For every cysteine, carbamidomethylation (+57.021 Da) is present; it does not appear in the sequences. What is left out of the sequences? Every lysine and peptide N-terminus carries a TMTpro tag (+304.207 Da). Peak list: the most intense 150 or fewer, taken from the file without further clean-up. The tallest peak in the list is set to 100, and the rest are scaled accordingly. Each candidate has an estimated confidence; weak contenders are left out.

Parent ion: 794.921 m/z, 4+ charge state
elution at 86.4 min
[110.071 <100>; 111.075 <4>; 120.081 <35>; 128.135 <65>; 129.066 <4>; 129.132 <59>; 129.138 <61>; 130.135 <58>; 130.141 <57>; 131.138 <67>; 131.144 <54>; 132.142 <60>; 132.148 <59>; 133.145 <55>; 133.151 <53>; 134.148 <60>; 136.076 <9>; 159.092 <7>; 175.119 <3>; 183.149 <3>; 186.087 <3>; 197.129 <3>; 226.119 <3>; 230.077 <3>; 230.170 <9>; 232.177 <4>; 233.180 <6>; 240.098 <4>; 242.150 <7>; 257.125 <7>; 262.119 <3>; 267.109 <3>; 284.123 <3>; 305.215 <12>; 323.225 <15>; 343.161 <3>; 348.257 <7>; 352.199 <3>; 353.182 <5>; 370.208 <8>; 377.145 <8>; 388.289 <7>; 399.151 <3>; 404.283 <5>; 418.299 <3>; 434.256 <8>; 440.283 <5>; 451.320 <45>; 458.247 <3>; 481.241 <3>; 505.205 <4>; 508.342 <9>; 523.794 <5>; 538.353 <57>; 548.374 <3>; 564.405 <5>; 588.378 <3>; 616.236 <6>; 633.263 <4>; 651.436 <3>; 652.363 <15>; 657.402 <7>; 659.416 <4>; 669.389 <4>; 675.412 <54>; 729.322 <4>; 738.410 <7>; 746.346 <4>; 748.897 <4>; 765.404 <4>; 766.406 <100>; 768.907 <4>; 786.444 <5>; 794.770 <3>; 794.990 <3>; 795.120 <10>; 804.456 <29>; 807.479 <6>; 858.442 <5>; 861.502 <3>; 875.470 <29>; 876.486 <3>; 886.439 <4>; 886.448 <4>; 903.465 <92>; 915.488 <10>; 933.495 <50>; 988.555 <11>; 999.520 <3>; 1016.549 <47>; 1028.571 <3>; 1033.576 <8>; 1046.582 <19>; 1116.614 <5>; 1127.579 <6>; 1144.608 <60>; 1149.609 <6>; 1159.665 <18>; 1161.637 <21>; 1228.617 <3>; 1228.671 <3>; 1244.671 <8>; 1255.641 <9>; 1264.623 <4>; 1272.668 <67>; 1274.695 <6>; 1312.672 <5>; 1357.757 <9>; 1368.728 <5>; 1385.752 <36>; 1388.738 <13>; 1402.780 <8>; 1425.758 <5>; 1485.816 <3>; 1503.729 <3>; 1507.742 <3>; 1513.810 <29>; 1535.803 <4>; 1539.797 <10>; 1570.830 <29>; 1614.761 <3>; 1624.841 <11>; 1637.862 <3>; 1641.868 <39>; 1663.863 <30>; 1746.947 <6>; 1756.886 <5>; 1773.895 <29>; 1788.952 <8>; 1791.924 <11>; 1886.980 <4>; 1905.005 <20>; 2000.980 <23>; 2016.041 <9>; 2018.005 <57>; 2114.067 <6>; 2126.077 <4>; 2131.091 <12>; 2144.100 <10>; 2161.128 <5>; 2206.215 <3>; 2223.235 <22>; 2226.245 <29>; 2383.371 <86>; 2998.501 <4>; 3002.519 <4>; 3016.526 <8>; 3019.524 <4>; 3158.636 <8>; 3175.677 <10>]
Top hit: EFANHLQQLQGAFNDLIEEHSK (99%)
Modifications: only the fixed ones
Monoisotopic mass: 3175.6548 Da
Share of listed intensity explained: 81%
Bond coverage: 20 of 21
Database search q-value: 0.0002
Measured neutral mass: 3175.655 Da
Order not fixed by the main ion series: F2-A3
Identified fragments:
- 451.320: y1 +K
- 538.353: y2 +S
- 675.412: y3 +H
- 804.456: y4 +E
- 933.495: y5 +E
- 1046.582: y6 +I
- 523.794: y6(2+)
- 1159.665: y7 +L
- 1274.695: y8 +D
- 1388.738: y9 +N
- 1535.803: y10 +F
- 1663.863: y12 +GA
- 1791.924: y13 +Q
- 1905.005: y14 +L
- 2161.128: y16 +QQ
- 434.256: b1 +E
- 652.363: b3 +FA
- 766.406: b4 +N
- 903.465: b5 +H
- 1016.549: b6 +L
- 1144.608: b7 +Q
- 1272.668: b8 +Q
- 1385.752: b9 +L
- 1513.810: b10 +Q
- 1570.830: b11 +G
- 1641.868: b12 +A
- 1788.952: b13 +F
- 2018.005: b15 +ND
- 2131.091: b16 +L
- 657.402: y3-H2O
- 786.444: y4-H2O
- 915.488: y5-H2O
- 458.247: y5-H2O(2+)
- 1028.571: y6-H2O
- 1773.895: y13-H2O
- 1886.980: y14-H2O
- 2016.041: y15-NH3
- 2144.100: y16-NH3
- 886.439: b5-NH3
- 999.520: b6-NH3
- 1127.579: b7-NH3
- 1255.641: b8-NH3
- 1368.728: b9-NH3
- 748.897: b10-NH3(2+)
- 1624.841: b12-NH3
- 2000.980: b15-NH3
- 2114.067: b16-NH3
- 738.410: a4
- 875.470: a5
- 988.555: a6
- 1116.614: a7
- 1244.671: a8
- 1357.757: a9
- 1485.816: a10
- 129.066: GA internal
- 186.087: AN internal
- 230.077: ND internal
- 242.150: LQ internal
- 257.125: QQ internal
- 262.119: FN internal
- 267.109: EH internal
- 343.161: NDL internal
- 370.208: LQQ internal
- 377.145: FND internal
- 110.071: H immonium
- 120.081: F immonium
- 305.215: cleaved tag
- 128.135: reporter
- 129.132: reporter
- 129.138: reporter
- 130.135: reporter
- 130.141: reporter
- 131.138: reporter
- 131.144: reporter
- 132.142: reporter
- 132.148: reporter
- 133.145: reporter
- 133.151: reporter
- 134.148: reporter
- 111.075: H immonium+i

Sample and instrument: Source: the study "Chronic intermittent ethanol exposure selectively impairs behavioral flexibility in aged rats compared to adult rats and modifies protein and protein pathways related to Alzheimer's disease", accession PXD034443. The sample originates from Rattus norvegicus. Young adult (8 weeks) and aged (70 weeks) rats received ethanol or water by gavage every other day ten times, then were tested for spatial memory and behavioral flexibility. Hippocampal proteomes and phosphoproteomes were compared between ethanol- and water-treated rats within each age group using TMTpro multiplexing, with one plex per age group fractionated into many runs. The protease used was trypsin. The instrument used was Q Exactive HF.